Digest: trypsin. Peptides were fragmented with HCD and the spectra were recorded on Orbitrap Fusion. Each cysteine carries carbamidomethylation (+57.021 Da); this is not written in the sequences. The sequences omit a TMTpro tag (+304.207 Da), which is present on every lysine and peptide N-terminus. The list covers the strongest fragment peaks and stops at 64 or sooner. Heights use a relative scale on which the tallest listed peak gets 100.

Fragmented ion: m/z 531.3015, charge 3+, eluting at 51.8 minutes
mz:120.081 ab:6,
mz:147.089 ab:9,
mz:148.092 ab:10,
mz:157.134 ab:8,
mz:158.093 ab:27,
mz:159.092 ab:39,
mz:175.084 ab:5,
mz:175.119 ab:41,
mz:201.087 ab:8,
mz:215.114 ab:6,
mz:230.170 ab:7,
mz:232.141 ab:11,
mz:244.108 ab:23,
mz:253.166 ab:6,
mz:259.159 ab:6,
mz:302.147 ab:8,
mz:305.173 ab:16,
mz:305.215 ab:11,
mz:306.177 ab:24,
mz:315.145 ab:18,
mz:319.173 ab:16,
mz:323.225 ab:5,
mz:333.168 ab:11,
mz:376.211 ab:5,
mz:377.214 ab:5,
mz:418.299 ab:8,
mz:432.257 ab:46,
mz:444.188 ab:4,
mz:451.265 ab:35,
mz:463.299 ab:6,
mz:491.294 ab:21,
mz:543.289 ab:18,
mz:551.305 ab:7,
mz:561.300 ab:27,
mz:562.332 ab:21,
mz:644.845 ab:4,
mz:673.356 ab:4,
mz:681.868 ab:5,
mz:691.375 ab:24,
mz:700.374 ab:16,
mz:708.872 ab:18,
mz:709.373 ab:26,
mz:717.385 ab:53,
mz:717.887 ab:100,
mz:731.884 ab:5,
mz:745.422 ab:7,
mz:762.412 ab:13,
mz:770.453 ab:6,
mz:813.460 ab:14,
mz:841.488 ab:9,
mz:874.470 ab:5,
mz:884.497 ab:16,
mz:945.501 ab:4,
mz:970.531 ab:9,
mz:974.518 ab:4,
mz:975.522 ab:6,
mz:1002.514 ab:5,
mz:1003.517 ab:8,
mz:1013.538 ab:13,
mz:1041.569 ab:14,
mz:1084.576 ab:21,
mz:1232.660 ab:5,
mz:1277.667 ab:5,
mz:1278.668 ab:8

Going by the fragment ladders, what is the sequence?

Precursor neutral mass is 1590.883 Da (m/z 531.3015, charge state 3+).

y ions read from the C-terminal end; the starting point is water plus a proton (19.018):
y1 175.119: +156.101 = R
y2 232.141: +57.022 = G
y3 319.173: +87.032 = S
y4 432.257: +113.084 = L/I
y5 561.300: +129.043 = E
Final y -> MH+: 1030.59 = an open gap

b series (read from the N-terminus; start 1.007, a proton):
b1 491.294: +490.287 = W with the terminal +304.21
b2 562.332: +71.038 = A
b3 691.375: +129.043 = E
b4 762.412: +71.037 = A

From b 762.412, y 561.300 and the neutral mass: 269.19 = a gap (could be L/I + R, in either order)

Result: WAEA<269.19>ELSGR, incomplete where a mass is shown. Read L as L or I.

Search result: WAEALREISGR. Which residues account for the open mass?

269.19: LR, 269.185 by calculation
Its calculated mass is 1590.880 Da, and the precursor gives 1590.883.

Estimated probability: 0.99
Matched peaks:
y1-NH3: 158.093
W immonium: 159.092
y1: 175.119
int. AE: 201.087
y2-NH3: 215.114
y2: 232.141
y3-NH3: 302.147
whole tag: 305.215
y3: 319.173
y4: 432.257
y8^2: 451.265
a1: 463.299
b1: 491.294
y5-H2O: 543.289
y10^2: 551.305
y5: 561.300
b2: 562.332
b3: 691.375
y6-NH3: 700.374
b4: 762.412
y7-NH3: 813.460
y8-NH3: 884.497
y9-NH3: 1013.538
y10-NH3: 1084.576